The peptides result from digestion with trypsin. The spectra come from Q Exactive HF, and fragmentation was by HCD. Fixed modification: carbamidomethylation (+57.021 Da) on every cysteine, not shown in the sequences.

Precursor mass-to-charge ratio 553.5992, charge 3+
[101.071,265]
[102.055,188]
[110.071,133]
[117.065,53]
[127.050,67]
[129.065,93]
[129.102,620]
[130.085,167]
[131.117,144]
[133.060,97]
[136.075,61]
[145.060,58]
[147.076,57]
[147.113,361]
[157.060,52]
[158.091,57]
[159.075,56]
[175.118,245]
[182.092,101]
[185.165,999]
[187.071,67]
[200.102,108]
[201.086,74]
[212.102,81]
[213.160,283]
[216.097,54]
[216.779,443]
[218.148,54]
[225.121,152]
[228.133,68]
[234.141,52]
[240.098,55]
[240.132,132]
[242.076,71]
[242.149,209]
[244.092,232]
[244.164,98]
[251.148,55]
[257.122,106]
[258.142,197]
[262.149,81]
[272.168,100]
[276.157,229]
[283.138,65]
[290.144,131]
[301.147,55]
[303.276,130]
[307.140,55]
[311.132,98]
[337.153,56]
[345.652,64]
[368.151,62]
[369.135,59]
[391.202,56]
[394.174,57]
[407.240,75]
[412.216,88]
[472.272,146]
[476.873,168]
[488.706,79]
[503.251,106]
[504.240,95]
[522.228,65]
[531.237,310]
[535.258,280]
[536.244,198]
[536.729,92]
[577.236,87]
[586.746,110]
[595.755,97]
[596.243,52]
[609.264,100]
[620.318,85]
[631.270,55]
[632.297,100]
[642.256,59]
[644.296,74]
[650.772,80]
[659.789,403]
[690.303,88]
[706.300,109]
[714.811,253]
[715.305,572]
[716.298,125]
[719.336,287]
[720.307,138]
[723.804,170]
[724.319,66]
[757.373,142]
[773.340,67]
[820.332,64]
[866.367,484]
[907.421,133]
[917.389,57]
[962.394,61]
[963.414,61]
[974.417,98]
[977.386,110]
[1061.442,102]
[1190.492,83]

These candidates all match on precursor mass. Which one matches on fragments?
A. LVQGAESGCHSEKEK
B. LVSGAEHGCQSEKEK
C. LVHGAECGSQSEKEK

A, namely LVQGAESGCHSEKEK.

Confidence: 99%
Interpreted peaks:
- 101.071: imm Q
- 102.055: imm E
- 110.071: imm H
- 129.102: y1-H2O
- 130.085: y1-NH3
- 147.113: y1
- 185.165: a2
- 213.160: b2
- 257.122: QGA internal
- 258.142: y2-H2O
- 276.157: y2
- 522.228: y9-H2O++
- 531.237: y9++
- 586.746: y10-H2O++
- 595.755: y10++
- 620.318: y5
- 631.270: y11++
- 650.772: y12-H2O++
- 659.789: y12++
- 714.811: y13-H2O++
- 715.305: y13-NH3++
- 723.804: y13++
- 757.373: y6
- 773.340: y14++
- 917.389: y7
- 974.417: y8
- 1061.442: y9
- 1190.492: y10